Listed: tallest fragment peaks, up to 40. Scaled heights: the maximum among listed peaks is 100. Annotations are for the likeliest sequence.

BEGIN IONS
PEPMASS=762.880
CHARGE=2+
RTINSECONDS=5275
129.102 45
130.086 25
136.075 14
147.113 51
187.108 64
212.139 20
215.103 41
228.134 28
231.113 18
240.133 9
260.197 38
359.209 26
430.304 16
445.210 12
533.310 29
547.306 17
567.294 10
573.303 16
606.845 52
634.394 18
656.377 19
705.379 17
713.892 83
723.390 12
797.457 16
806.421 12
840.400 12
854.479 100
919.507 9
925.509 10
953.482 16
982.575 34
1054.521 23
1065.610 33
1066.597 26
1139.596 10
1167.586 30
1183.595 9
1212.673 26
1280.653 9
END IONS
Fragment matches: 147.113: y1 +K, 260.197: y2 +I, 430.304: y4 +GL, 634.394: y6 +GF, 797.457: y7 +Y, 854.479: y8 +G, 982.575: y9 +K, 215.103: b2 +DV, 129.102: y1-H2O, 130.086: y1-NH3, 1065.610: y10-H3PO4, 533.310: y10-H3PO4++, 1212.673: y11-H3PO4, 606.845: y11-H3PO4++, 656.377: y12-H3PO4++, 445.210: b4-H3PO4, 573.303: b5-H3PO4, 1167.586: b11-H3PO4, 187.108: a2, 713.892: p-H3PO4++, 136.075: imm(Y)
Top hit: DVFT[Phospho]KGYGFGLIK, firm
Modified residues: phosphorylation on T4 | Elemental formula: C70H106N15O21P | Explained intensity: 72% | Protein match: Non-selective voltage-gated ion channel VDAC1 (Vdac1, Q60932) | Order not shown by the fragments: D1-V2, F3-T4, G8-F9, G10-L11

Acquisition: Organism: Mus musculus. Sample details: strain: C57; material: sensorimotor cortex homogenate; treatment: alpha-synuclein preformed fibrils; time: 3 months post-injection; extract: phosphopeptide enrichment (PolyMAC). Proteins were subjected to digestion with trypsin. Spectra were acquired by HCD fragmentation; the instrument was Orbitrap Fusion Lumos.